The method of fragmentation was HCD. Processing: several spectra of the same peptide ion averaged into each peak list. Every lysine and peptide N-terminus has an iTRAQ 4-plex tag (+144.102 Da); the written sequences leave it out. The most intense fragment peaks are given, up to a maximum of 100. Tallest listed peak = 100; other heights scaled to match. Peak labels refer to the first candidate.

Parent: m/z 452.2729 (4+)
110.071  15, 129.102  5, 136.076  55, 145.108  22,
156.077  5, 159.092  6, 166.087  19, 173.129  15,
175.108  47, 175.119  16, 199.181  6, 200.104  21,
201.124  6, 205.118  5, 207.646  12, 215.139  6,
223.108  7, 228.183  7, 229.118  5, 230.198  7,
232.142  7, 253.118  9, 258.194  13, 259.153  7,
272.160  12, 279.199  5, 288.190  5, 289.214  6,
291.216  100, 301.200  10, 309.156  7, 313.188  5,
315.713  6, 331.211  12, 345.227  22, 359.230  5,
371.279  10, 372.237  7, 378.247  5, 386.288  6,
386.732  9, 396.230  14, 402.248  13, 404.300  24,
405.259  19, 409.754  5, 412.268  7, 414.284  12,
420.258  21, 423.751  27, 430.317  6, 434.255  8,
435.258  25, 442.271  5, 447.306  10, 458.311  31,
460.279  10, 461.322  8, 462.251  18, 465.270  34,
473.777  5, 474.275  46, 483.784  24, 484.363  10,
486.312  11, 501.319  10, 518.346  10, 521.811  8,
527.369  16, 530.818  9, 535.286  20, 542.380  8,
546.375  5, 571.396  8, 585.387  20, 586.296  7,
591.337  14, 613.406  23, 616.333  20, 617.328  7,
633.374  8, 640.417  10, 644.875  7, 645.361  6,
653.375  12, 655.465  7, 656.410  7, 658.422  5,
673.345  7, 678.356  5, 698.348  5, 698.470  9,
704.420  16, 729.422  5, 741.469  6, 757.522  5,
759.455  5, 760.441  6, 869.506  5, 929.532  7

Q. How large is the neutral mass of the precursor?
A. Neutral mass = 4 × (m/z − 1.00728) = 1805.062 Da.

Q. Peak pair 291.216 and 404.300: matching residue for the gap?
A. That is a gap of 113.084, so it matches leucine or isoleucine (L/I) (residue mass 113.084).

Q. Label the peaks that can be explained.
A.
- 291.216: y1 +K
- 404.300: y2 +L
- 518.346: y3 +N
- 633.374: y4 +D
- 259.153: b1 +N
- 315.713: b3^2 +KV
- 359.230: b4^2 +S
- 423.751: b5^2 +E
- 474.275: b6^2 +T
- 530.818: b7^2 +L
- 644.875: b9^2 +LD
- 386.288: y2-H2O
- 501.319: y3-NH3
- 729.422: y5-NH3
- 929.532: b6-H2O
- 465.270: b6-H2O^2
- 521.811: b7-H2O^2
- 145.108: cleaved tag

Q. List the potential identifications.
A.
1. NKVSETLLDNLK, probability 99%

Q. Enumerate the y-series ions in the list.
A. y1, y2, y3 and y4.

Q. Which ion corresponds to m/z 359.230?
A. m/z 359.230 is b4^2: the first 4 residues (NKVS), charge 2+.

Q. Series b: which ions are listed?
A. b1, b3, b4, b5, b6, b7 and b9.